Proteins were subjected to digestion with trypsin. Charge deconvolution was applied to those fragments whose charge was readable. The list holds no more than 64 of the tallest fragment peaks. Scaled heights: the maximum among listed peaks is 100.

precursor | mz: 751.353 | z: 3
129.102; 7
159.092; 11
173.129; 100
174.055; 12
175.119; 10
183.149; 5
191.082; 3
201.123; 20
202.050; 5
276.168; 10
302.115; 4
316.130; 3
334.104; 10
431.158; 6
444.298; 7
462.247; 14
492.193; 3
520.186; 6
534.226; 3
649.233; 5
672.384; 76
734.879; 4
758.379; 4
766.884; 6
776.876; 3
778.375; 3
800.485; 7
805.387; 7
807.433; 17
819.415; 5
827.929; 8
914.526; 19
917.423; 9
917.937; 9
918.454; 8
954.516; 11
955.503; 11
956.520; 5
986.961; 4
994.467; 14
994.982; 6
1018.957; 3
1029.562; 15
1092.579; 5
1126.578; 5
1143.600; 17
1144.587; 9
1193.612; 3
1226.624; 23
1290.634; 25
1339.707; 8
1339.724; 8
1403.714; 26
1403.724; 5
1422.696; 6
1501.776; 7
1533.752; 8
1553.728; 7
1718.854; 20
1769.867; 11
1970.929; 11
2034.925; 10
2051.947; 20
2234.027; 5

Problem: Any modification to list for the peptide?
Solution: Yes, modified as follows: dioxidation on W3 and oxidation on M8.

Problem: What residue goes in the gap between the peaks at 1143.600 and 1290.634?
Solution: Observed 147.034, residue mass 147.035, matched to methionine (M) with oxidation.

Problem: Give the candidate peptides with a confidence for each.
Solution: TVW(diox)DWELM(ox)NDNKPIWTR
ID confidence: high

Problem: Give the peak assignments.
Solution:
159.09 → Imm-W
173.13 → a2
175.12 → y1
201.12 → b2
276.17 → y2
302.12 → DW internal
316.13 → WE internal
334.10 → W(diox)D internal
431.16 → DWE internal
462.25 → y3
520.19 → W(diox)DW internal
534.23 → b4
649.23 → W(diox)DWE internal
672.38 → y5
758.38 → y12-NH3^2
766.88 → y12^2
800.49 → y6
914.53 → y7
917.42 → y14^2
1029.56 → y8
1126.58 → y9-NH3
1143.60 → y9
1290.63 → y10
1339.72 → y11-CH4SO
1403.71 → y11
1718.85 → y13
1769.87 → y14-CH4SO
2034.93 → y15-NH3
2051.95 → y15

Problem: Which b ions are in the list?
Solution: b2 and b4.